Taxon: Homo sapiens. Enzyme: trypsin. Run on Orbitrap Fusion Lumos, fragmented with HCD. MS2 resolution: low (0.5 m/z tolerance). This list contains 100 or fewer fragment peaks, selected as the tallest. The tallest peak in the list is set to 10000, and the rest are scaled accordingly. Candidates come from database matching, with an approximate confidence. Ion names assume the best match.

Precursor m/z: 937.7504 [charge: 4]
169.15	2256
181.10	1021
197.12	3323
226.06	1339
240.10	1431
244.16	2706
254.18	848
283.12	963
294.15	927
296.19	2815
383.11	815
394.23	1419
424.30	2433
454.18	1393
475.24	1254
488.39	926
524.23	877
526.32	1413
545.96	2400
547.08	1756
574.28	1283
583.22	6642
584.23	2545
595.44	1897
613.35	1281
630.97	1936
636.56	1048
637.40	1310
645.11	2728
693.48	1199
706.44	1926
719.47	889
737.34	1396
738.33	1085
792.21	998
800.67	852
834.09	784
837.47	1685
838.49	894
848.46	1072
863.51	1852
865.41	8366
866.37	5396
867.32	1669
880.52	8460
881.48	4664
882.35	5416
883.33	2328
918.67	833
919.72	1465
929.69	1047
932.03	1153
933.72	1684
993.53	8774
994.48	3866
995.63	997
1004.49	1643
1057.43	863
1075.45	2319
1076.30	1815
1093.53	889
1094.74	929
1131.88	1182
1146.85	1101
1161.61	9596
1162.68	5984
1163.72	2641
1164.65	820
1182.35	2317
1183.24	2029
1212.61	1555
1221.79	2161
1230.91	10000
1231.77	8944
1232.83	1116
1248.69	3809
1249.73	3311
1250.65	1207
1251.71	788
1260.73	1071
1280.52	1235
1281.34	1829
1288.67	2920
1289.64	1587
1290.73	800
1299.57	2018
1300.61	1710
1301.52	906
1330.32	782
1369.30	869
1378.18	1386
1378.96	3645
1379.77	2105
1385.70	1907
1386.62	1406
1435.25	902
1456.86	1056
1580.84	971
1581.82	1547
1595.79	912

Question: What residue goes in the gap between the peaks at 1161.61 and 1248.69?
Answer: The gap is 87.08, which matches serine (S), residue mass 87.03.

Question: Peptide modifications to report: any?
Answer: No, none.

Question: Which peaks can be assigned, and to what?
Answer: 244.16 y2+ +PK; 526.32 y5+ +GPQ; 613.35 y6+ +S; 880.52 y9+ +PGL; 1161.61 y12+ +PAL; 1248.69 y13+ +S; 1456.86 y15+ +AH; 1131.88 y22++; 1230.91 y24++ +PT; 254.18 b2+ +RP; 383.11 b3+ +E; 454.18 b4+ +A; 583.22 b5+ +E; 737.34 b7+ +PG; 865.41 b8+ +Q; 545.96 b10++ +KP; 595.44 b11++ +V; 1288.67 b12+ +V; 645.11 b12++; 800.67 b15++ +PTL; 882.35 b16++ +Y; 1146.85 b21++; 834.09 b23+++ +AH; 1581.82 b15-H2O+; 1260.73 a12+; 693.48 b13++ or y14++; 993.53 y10+ or b9+; 1182.35 y23++ or b22++; 1369.30 b26-H2O++ or y27-H2O++; 1378.18 b26++ or y27++; 1385.70 y14+ or b13+; 584.23 b5+ 13C; 866.37 b8+ 13C; 881.48 y9+ 13C; 1162.68 y12+ 13C; 1249.73 y13+ 13C; 1289.64 b12+ 13C

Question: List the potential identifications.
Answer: RPEAEPGQKPVVPTLYVTEAEAHSPALPGLSGPQPK
Assignment confidence: very strong, 99%

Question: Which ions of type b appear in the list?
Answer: b2, b3, b4, b5, b7, b8, b10, b11, b12, b15, b16, b21 and b23.

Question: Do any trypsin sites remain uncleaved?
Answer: No.

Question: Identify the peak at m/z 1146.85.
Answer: Peak m/z 1146.85 -> b21++: the first 21 residues (RPEAEPGQKPVVPTLYVTEAE), charge 2+.